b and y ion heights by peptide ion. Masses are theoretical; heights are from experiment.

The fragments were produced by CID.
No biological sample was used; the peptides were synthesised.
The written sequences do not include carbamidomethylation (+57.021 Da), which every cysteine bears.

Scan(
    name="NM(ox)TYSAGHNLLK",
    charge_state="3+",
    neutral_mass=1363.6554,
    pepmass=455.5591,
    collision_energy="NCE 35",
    ions=[(147.11, 3.4, "y1"), (187.14, 1.0, "y3++"), (244.17, 1.0, "y4++"), (260.20, 1.7, "y2"), (262.09, 21.0, "b2"), (312.70, 6.5, "y5++"), (341.21, 7.7, "y6++"), (373.28, 1.3, "y3"), (376.72, 6.1, "y7++"), (420.24, 15.6, "y8++"), (439.68, 3.3, "b8++"), (487.32, 3.8, "y4"), (496.70, 2.4, "b9++"), (501.77, 41.2, "y9++"), (526.20, 2.5, "b4"), (552.30, 100.0, "y10++"), (553.24, 54.5, "b10++"), (609.78, 3.7, "b11++"), (613.23, 1.1, "b5"), (624.38, 3.3, "y5"), (625.81, 20.8, "y11++"), (681.40, 3.2, "y6"), (684.27, 1.6, "b6"), (741.29, 0.2, "b7"), (752.44, 2.1, "y7"), (839.47, 4.8, "y8"), (1002.54, 0.1, "y9"), (1105.47, 0.4, "b10")]
)

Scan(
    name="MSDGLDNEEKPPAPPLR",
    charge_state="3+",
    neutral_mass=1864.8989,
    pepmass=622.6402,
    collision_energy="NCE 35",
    ions=[(175.12, 0.1, "y1"), (193.13, 0.1, "y3++"), (219.08, 3.7, "b2"), (241.66, 2.5, "y4++"), (277.18, 0.1, "y5++"), (288.20, 0.3, "y2"), (325.70, 3.2, "y6++"), (334.11, 2.2, "b3"), (374.23, 47.6, "y7++"), (385.26, 1.3, "y3"), (391.13, 1.2, "b4"), (438.28, 6.2, "y8++"), (482.31, 15.2, "y4"), (502.80, 5.1, "y9++"), (504.21, 4.8, "b5"), (553.35, 2.6, "y5"), (560.23, 0.8, "b10++"), (567.32, 3.2, "y10++"), (608.76, 5.2, "b11++"), (650.40, 18.4, "y6"), (657.29, 0.7, "b12++"), (681.85, 42.6, "y12++"), (692.81, 3.4, "b13++"), (733.28, 0.7, "b7"), (738.40, 10.7, "y13++"), (741.33, 0.5, "b14++"), (747.45, 22.1, "y7"), (766.91, 32.5, "y14++"), (824.42, 94.9, "y15++"), (846.40, 0.7, "b16++"), (862.32, 2.2, "b8"), (867.94, 100.0, "y16++"), (875.55, 1.1, "y8"), (991.37, 6.1, "b9"), (1004.59, 0.5, "y9"), (1119.46, 12.0, "b10"), (1133.63, 0.1, "y10"), (1216.52, 0.4, "b11"), (1247.67, 0.2, "y11"), (1384.60, 0.7, "b13")]
)

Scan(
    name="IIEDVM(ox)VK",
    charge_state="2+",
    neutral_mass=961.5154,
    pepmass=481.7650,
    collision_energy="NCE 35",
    ions=[(147.11, 0.4, "y1"), (227.18, 29.8, "b2"), (246.18, 0.9, "y2"), (356.22, 3.5, "b3"), (368.68, 0.5, "y6++"), (393.22, 2.2, "y3"), (425.22, 3.6, "y7++"), (471.24, 1.4, "b4"), (492.29, 2.8, "y4"), (570.31, 1.2, "b5"), (607.31, 10.3, "y5"), (717.35, 1.0, "b6"), (736.35, 100.0, "y6"), (816.42, 1.2, "b7"), (849.44, 3.7, "y7")]
)

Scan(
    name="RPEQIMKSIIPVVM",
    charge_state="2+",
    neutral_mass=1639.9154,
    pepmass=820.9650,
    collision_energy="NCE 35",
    ions=[(249.13, 3.1, "y2"), (254.16, 1.4, "b2"), (348.20, 0.6, "y3"), (383.20, 1.6, "b3"), (442.24, 1.6, "b7++"), (445.25, 29.7, "y4"), (485.76, 1.2, "b8++"), (509.30, 0.8, "y9++"), (511.26, 2.5, "b4"), (542.30, 2.8, "b9++"), (558.33, 5.2, "y5"), (565.84, 0.4, "y10++"), (598.84, 4.7, "b10++"), (624.35, 11.6, "b5"), (647.37, 2.1, "b11++"), (671.42, 8.0, "y6"), (694.39, 1.0, "y12++"), (696.91, 19.3, "b12++"), (742.91, 0.4, "y13++"), (746.44, 34.6, "b13++"), (755.39, 14.4, "b6"), (758.45, 1.3, "y7"), (883.48, 9.1, "b7"), (886.54, 1.5, "y8"), (970.51, 1.9, "b8"), (1017.58, 0.7, "y9"), (1083.60, 9.4, "b9"), (1130.67, 0.4, "y10"), (1196.68, 100.0, "b10"), (1258.73, 1.3, "y11"), (1293.73, 0.1, "b11"), (1387.77, 1.3, "y12"), (1392.80, 0.2, "b12"), (1484.82, 0.5, "y13")]
)

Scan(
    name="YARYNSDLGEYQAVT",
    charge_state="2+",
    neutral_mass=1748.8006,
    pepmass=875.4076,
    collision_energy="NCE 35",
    ions=[(290.17, 0.7, "y3"), (391.21, 4.7, "b3"), (418.23, 2.7, "y4"), (435.69, 0.1, "b7++"), (492.23, 0.4, "b8++"), (554.27, 2.5, "b4"), (581.29, 5.7, "y5"), (585.26, 0.8, "b10++"), (666.80, 2.7, "b11++"), (668.32, 7.4, "b5"), (710.34, 4.1, "y6"), (730.83, 15.7, "b12++"), (755.35, 4.8, "b6"), (758.36, 12.6, "y13++"), (766.34, 49.5, "b13++"), (793.88, 12.4, "y14++"), (815.88, 100.0, "b14++"), (870.37, 0.9, "b7"), (880.44, 0.2, "y8"), (983.46, 19.7, "b8"), (995.47, 1.8, "y9"), (1040.48, 6.1, "b9"), (1082.50, 2.7, "y10"), (1169.52, 24.5, "b10"), (1196.54, 1.4, "y11"), (1332.59, 12.2, "b11"), (1359.61, 1.6, "y12"), (1460.64, 9.8, "b12"), (1515.71, 0.5, "y13"), (1531.68, 5.3, "b13"), (1586.74, 0.1, "y14"), (1630.75, 0.1, "b14")]
)

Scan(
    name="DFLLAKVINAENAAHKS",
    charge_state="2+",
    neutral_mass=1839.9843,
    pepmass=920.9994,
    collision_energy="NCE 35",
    ions=[(263.10, 2.5, "b2"), (371.20, 5.2, "y3"), (376.19, 14.9, "b3"), (414.20, 0.2, "y8++"), (442.24, 2.7, "y4"), (471.23, 0.8, "y9++"), (489.27, 8.5, "b4"), (513.28, 2.6, "y5"), (543.32, 1.0, "b10++"), (560.31, 13.9, "b5"), (577.30, 0.5, "y11++"), (607.84, 0.4, "b11++"), (627.32, 7.3, "y6"), (641.35, 4.2, "y12++"), (676.87, 7.0, "y13++"), (688.40, 3.2, "b6"), (700.38, 3.4, "b13++"), (733.41, 6.1, "y14++"), (756.36, 7.2, "y7"), (787.47, 28.0, "b7"), (789.95, 5.1, "y15++"), (804.43, 13.7, "b15++"), (827.40, 10.0, "y8"), (863.49, 22.7, "y16++"), (868.48, 100.0, "b16++"), (900.56, 14.5, "b8"), (941.44, 21.3, "y9"), (1014.60, 5.0, "b9"), (1054.53, 42.2, "y10"), (1085.64, 3.9, "b10"), (1153.60, 37.3, "y11"), (1214.68, 3.8, "b11"), (1281.69, 19.1, "y12"), (1328.72, 2.7, "b12"), (1352.73, 14.1, "y13"), (1399.76, 2.9, "b13"), (1465.81, 2.7, "y14"), (1470.80, 9.4, "b14"), (1578.90, 0.3, "y15"), (1607.85, 4.4, "b15"), (1725.96, 0.1, "y16")]
)

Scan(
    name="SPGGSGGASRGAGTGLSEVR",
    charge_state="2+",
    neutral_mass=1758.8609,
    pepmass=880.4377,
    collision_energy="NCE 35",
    ions=[(274.19, 40.0, "y2"), (299.14, 1.2, "b4"), (386.17, 2.1, "b5"), (403.23, 3.5, "y3"), (443.19, 0.5, "b6"), (490.26, 4.0, "y4"), (500.21, 2.3, "b7"), (500.23, 2.3, "b13++"), (550.76, 1.1, "b14++"), (551.80, 0.7, "y11++"), (571.25, 2.6, "b8"), (579.27, 1.5, "b15++"), (595.32, 2.7, "y12++"), (603.35, 4.1, "y5"), (630.84, 2.5, "y13++"), (658.28, 3.7, "b9"), (659.35, 3.5, "y14++"), (660.37, 20.7, "y6"), (679.33, 5.1, "b17++"), (687.86, 9.8, "y15++"), (731.37, 6.0, "y16++"), (743.85, 7.1, "b18++"), (759.88, 16.3, "y17++"), (761.42, 10.8, "y7"), (788.40, 96.4, "y18++"), (793.38, 3.1, "b19++"), (814.38, 22.9, "b10"), (818.44, 20.7, "y8"), (836.92, 11.5, "y19++"), (889.47, 6.9, "y9"), (942.44, 8.1, "b12"), (946.50, 68.0, "y10"), (999.46, 6.0, "b13"), (1100.51, 9.5, "b14"), (1102.60, 3.0, "y11"), (1157.53, 5.8, "b15"), (1189.63, 0.9, "y12"), (1260.67, 0.8, "y13"), (1270.61, 12.8, "b16"), (1317.69, 1.1, "y14"), (1357.65, 15.3, "b17"), (1374.71, 0.4, "y15"), (1461.74, 0.2, "y16"), (1486.69, 100.0, "b18"), (1518.76, 0.2, "y17"), (1585.76, 26.7, "b19")]
)